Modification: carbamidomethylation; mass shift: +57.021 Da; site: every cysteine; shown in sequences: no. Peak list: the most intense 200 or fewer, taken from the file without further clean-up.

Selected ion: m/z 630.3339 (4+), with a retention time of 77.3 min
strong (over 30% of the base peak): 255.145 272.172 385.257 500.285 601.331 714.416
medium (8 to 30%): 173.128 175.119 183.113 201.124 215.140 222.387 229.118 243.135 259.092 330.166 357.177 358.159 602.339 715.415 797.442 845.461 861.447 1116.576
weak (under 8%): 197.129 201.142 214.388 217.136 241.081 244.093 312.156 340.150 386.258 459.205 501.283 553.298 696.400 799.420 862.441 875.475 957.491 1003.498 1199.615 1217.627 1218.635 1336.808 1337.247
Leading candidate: IEFEKLDQITVEEVMLTDIPR [99%]
Molecular formula: C112H184N26O37S; Calculated monoisotopic mass: 2517.3036 Da; Error: +1.1 ppm; Bond coverage: 8 of 20; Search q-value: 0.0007; Protein match: Cyclic di-AMP receptor B (darB, O31698); Taxon: Bacillus subtilis; Precursor neutral mass: 2517.306 Da
Peak annotations:
173.13 int TV-CO
175.12 y1
183.11 int TV-H2O
201.12 int TV
215.14 a2
229.12 int LD
241.08 int EE-H2O
243.14 b2
244.09 int DQ
255.15 y2-NH3
259.09 int EE
272.17 y2
312.16 int TVE-H2O
330.17 int TVE
340.15 int VEE-H2O
357.18 int LDQ
358.16 int VEE
385.26 y3
386.26 y3 iso1
500.29 y4
601.33 y5
602.34 y5 iso1
696.40 y6-H2O
714.42 y6
715.42 y6 iso1
845.46 y7

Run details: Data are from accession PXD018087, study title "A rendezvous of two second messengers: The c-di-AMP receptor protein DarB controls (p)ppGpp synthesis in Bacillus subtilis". The sample was obtained from Bacillus subtilis subsp. subtilis str. 168. Sample conditions: strain: 168; material: affinity pull-down eluate; extract: SDS-PAGE gel band, in-gel trypsin digest. The proteins had been digested by trypsin. How were the ions fragmented? By HCD.